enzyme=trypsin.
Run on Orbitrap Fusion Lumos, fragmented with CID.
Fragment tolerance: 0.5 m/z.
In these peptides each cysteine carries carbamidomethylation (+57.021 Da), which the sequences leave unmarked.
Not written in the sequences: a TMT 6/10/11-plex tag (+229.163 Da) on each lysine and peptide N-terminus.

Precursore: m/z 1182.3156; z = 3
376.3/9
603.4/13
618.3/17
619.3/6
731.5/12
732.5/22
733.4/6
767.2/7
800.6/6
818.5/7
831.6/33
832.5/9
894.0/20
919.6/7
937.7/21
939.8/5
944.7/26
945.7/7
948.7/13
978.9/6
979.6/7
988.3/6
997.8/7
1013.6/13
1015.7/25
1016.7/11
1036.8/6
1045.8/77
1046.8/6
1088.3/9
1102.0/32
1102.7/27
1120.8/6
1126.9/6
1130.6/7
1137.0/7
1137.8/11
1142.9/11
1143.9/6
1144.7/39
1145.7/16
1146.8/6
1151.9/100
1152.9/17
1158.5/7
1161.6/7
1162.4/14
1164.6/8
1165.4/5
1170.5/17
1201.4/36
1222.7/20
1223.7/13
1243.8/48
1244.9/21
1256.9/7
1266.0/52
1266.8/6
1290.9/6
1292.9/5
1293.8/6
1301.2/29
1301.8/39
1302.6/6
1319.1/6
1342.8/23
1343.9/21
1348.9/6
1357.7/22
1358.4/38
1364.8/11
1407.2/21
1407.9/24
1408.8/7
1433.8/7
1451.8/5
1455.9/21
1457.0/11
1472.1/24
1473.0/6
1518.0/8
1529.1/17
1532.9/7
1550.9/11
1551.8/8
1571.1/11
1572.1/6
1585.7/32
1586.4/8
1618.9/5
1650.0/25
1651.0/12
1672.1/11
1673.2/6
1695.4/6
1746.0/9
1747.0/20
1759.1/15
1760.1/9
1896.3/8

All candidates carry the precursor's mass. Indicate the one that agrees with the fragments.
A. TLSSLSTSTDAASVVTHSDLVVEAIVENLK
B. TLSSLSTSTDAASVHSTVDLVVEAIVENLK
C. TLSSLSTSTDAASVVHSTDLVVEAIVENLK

C. Matching b and y ions: 39 for A, 36 for B and 43 for C.

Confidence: 99%
Peak labels:
- b21++, 1151.9
- b19++, 1045.8
- b23++, 1266.0
- y9+, 1243.8
- y8+, 1144.7
- b22++, 1201.4
- y5+, 831.6
- b20++, 1102.0
- b29++, 1585.7
- b24++, 1301.2
- y6+, 944.7
- b15+, 1650.0
- y7+, 1015.7
- y25++, 1407.9
- b27++, 1472.1
- y10+, 1342.8
- b25++, 1357.7
- y4+, 732.5
- y9+ 13C, 1244.9
- b26++, 1407.2
- b17++, 937.7
- y11+, 1455.9
- y10+ 13C, 1343.9
- b10+, 1222.7
- b16++, 894.0
- b4+, 618.3
- b28++, 1529.1
- y8+ 13C, 1145.7
- y14+, 1759.1
- y20++, 1162.4
- y3+, 603.4
- y15++, 948.7
- b10+ 13C, 1223.7
- b15+ 13C, 1651.0
- b5+, 731.5
- b21-H2O++, 1142.9
- y7+ 13C, 1016.7
- y13+, 1672.1
- y11+ 13C, 1457.0
- b14+, 1550.9
- b12+, 1364.8
- y5+ 13C, 832.5
- y14+ 13C, 1760.1
- y1+, 376.3
- b14+ 13C, 1551.8
- y6+ 13C, 945.7
- b14-H2O+, 1532.9
- b7+, 919.6
- b23-H2O++, 1256.9
- b13-H2O+, 1433.8
- b6+, 818.5
- b18++, 988.3
- y13+ 13C, 1673.2
- y4+ 13C, 733.4
- b11+, 1293.8
- b25-H2O++, 1348.9
- b4+ 13C, 619.3
- b13+, 1451.8